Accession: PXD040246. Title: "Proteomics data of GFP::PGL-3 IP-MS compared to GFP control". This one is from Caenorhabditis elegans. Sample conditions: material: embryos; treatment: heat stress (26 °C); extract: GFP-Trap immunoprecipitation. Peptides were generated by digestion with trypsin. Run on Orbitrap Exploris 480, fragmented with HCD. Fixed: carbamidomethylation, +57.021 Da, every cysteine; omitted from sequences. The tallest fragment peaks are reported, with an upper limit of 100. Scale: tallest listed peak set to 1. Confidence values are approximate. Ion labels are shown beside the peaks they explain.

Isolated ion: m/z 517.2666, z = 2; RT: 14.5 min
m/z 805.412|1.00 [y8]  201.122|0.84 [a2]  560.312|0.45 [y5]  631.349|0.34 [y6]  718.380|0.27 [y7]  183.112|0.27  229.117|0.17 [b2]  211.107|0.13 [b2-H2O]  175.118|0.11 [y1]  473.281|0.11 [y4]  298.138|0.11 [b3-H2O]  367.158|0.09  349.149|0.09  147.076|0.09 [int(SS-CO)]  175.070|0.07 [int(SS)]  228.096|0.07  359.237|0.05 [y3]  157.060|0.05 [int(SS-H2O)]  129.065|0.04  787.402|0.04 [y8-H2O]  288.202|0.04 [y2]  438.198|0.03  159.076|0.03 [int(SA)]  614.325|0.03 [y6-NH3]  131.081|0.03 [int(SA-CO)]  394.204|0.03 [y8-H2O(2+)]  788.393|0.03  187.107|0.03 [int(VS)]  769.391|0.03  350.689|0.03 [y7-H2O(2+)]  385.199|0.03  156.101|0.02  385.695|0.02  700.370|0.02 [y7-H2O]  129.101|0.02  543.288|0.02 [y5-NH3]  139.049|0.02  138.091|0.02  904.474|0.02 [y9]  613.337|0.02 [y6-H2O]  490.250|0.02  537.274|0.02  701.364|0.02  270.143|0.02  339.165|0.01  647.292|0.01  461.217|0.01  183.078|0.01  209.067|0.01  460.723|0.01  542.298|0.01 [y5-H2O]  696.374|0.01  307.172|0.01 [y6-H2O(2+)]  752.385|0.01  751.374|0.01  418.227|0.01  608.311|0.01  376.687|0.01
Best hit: EVSSASNALR, 0.99
Modifications: none
Molecular formula: C41H72N14O17
Error: -1.3 ppm
Matched intensity: 81%
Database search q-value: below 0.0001
Protein: RRM domain-containing protein (rnp-3, Q21323)
Position in protein: 59-68
Stretches of unproven order: none